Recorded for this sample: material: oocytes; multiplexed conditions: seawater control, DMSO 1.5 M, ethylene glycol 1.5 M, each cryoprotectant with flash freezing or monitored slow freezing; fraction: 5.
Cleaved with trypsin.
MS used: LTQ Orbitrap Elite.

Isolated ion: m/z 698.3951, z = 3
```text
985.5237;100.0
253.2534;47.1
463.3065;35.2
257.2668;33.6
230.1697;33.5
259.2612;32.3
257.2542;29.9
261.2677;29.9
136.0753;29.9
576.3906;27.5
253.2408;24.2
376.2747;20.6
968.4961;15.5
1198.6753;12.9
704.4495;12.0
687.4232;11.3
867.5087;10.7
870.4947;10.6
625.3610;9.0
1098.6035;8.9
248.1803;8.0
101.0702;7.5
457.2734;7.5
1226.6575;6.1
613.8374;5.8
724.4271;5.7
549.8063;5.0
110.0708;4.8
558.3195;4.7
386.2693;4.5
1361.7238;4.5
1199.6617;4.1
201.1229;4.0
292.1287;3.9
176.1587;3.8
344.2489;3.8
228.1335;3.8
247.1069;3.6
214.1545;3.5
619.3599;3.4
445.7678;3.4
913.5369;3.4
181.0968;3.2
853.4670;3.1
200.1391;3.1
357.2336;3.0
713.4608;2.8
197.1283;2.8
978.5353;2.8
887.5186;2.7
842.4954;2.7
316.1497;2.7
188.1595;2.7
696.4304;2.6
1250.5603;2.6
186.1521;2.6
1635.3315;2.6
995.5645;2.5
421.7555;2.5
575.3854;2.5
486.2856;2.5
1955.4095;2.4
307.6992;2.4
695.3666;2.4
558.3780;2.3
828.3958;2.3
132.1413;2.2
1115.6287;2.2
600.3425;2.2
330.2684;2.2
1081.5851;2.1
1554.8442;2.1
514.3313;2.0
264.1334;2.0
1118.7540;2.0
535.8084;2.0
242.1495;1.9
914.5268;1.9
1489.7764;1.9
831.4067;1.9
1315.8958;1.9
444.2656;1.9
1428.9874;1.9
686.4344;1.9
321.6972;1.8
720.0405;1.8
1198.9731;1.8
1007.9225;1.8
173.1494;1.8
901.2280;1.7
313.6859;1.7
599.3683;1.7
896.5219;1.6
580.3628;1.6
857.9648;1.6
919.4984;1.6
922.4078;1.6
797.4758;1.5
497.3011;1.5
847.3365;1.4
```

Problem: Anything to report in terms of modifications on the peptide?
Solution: Yes. The peptide carries the following: a TMT 6/10/11-plex tag on the N-terminus and a TMT 6/10/11-plex tag on K13.

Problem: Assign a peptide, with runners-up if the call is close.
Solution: [TMT6plex]-RQQVEDLQYQLSK[TMT6plex], 99%

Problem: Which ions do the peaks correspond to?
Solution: 376.2747 [y1]; 463.3065 [y2]; 576.3906 [y3]; 704.4495 [y4]; 867.5087 [y5]; 995.5645 [y6]; 386.2693 [b1]; 514.3313 [b2]; 321.6972 [b3^2]; 870.4947 [b5]; 985.5237 [b6]; 1098.6035 [b7]; 549.8063 [b7^2]; 1226.6575 [b8]; 613.8374 [b8^2]; 695.3666 [b9^2]; 558.3780 [y3-H2O]; 686.4344 [y4-H2O]; 687.4232 [y4-NH3]; 978.5353 [y6-NH3]; 497.3011 [b2-NH3]; 625.3610 [b3-NH3]; 724.4271 [b4-NH3]; 853.4670 [b5-NH3]; 968.4961 [b6-NH3]; 1081.5851 [b7-NH3]; 1198.6753 [a8]; 200.1391 [internal QV-CO]; 201.1229 [internal LS]; 214.1545 [internal LQ-CO]; 228.1335 [internal QV]; 242.1495 [internal LQ]; 264.1334 [internal QY-CO]; 292.1287 [internal QY]; 101.0702 [imm. Q]; 136.0753 [imm. Y]; 230.1697 [whole tag]

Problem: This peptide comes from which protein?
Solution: Myosin heavy chain (MGAL_10B062845, A0A8B6EPW8), residues 600 to 612.